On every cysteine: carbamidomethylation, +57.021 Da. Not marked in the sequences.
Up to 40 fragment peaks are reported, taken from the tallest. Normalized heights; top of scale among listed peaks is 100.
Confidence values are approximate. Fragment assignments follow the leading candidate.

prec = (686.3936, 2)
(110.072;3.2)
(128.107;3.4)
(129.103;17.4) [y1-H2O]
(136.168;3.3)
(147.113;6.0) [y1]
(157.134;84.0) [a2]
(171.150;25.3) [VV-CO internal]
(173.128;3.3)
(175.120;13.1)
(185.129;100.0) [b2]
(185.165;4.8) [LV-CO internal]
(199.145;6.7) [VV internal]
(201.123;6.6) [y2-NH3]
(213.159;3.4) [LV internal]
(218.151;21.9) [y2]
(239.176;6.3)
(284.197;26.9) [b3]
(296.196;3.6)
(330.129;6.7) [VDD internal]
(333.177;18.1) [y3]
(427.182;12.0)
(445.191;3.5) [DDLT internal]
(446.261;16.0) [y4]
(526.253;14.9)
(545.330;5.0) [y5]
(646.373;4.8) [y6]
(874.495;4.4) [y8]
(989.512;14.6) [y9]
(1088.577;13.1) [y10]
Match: ALVVDDLTVIDAK
Estimated probability: 99%
Modifications: none
Chemical formula: C61H106N14O21
Explained intensity: 86%
Backbone bonds with an ion: 10 of 12
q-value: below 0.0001
Residues the ladder does not order: A1-L2, D6-L7

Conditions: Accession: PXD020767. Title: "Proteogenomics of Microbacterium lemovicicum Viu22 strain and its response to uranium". This sample is of Microbacterium sp. LEw-1055 origin. Conditions of this sample: strain: Viu22. Digested with trypsin. Instrument used: Q Exactive HF.